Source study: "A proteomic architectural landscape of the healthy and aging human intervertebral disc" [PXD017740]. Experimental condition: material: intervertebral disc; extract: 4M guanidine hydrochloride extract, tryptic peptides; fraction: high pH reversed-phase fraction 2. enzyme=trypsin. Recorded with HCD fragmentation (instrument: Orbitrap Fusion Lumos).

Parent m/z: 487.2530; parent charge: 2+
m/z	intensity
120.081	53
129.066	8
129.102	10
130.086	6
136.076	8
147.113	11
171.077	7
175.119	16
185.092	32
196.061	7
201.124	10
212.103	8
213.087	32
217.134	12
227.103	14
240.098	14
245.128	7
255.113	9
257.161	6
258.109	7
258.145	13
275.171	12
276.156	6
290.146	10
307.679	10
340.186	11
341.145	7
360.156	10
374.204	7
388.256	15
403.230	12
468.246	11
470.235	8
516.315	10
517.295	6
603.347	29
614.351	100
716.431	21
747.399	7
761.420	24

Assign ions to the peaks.
y1 +K: 147.11
y2 +Q: 275.17
y3 +I: 388.26
y4 +E: 517.30
y5 +P: 614.35
y5++: 307.68
y6 +F: 761.42
b2 +DP: 213.09
b3 +F: 360.16
y1-H2O: 129.10
y1-NH3: 130.09
y2-H2O: 257.16
y2-NH3: 258.15
a2: 185.09
int(PF-CO): 217.13
int(PE): 227.10
int(PF): 245.13
int(PEI): 340.19
int(PEIQ): 468.25
Imm-F: 120.08

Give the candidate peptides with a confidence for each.
#1 DPFPEIQK | almost certain, 99%

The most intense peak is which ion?
m/z: 614.351 | Ion: y5 | Description: the last 5 residues (PEIQK), charge 1+